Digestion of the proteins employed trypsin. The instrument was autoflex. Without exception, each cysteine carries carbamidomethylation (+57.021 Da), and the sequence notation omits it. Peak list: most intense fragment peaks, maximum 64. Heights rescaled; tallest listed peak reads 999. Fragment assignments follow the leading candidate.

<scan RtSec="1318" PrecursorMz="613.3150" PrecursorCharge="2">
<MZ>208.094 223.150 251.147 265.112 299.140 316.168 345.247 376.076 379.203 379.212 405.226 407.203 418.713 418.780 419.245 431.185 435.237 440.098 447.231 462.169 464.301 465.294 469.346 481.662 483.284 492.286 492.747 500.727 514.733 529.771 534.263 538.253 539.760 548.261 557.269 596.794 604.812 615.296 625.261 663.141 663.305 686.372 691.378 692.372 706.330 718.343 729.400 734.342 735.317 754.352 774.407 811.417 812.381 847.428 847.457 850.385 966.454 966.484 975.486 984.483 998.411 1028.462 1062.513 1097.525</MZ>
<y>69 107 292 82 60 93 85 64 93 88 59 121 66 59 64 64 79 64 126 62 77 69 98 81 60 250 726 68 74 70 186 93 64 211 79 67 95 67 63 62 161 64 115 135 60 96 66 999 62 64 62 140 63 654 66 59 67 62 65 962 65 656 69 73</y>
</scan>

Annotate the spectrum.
{"y_4": 447.231, "y_5 +S": 534.263, "y_6 +E": 663.305, "y_7 +A": 734.342, "y_8 +L": 847.428, "y_9 +H": 984.483, "y_9^2": 492.747, "b_3 +LQH": 379.212, "b_4 +L": 492.286, "b_6 +AE": 692.372, "y_9-H2O": 966.484, "y_10-NH3^2": 548.261, "parent-NH3^2": 604.812, "int HL": 251.147}

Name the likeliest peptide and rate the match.
#1 LQHLAESWGGK: confident